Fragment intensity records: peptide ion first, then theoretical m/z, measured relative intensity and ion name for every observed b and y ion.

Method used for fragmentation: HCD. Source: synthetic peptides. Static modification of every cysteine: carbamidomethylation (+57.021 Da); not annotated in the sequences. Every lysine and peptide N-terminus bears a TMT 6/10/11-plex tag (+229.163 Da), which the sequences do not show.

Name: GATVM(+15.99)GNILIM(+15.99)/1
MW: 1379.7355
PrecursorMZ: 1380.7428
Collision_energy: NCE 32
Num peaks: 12
166.05 55 y1
279.14 74 y2
287.19 55 b1
358.23 166 b2
459.28 444 b3
558.34 740 b4
705.38 278 b5
762.40 111 b6
876.44 740 b7
989.53 833 b8
1102.61 999 b9
1215.70 555 b10

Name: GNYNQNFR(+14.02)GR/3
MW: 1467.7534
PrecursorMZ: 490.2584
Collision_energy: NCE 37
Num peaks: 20
175.12 200 y1
201.63 20 y3(2+)
232.14 350 y2
275.17 80 y4(2+)
287.19 120 b1
332.19 30 y5(2+)
396.22 40 y6(2+)
401.23 999 b2
453.24 50 y7(2+)
534.77 70 y8(2+)
549.33 20 y4
564.30 599 b3
591.79 90 y9(2+)
619.32 110 b8(2+)
647.83 60 b9(2+)
663.37 50 y5
678.34 380 b4
806.40 80 b5
920.44 40 b6
1067.51 20 b7

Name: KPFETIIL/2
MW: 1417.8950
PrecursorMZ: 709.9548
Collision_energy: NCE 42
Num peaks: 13
132.10 10 y1
245.19 70 y2
358.27 10 y3
480.80 889 b4(2+)
531.32 999 b5(2+)
587.43 400 b1
587.87 150 b6(2+)
588.36 60 y5
644.41 10 b7(2+)
831.55 20 b3
960.59 90 b4
1061.64 90 b5
1174.72 20 b6

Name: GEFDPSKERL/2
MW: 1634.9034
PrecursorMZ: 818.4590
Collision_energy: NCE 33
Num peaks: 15
287.19 30 b1
288.20 60 y2
416.23 90 b2
417.25 20 y3
479.80 390 y6(2+)
563.30 30 b3
610.85 20 y8(2+)
674.86 10 b8(2+)
675.37 10 y9(2+)
678.33 999 b4
752.91 80 b9(2+)
958.59 659 y6
1073.62 10 y7
1220.68 20 y8
1349.73 10 y9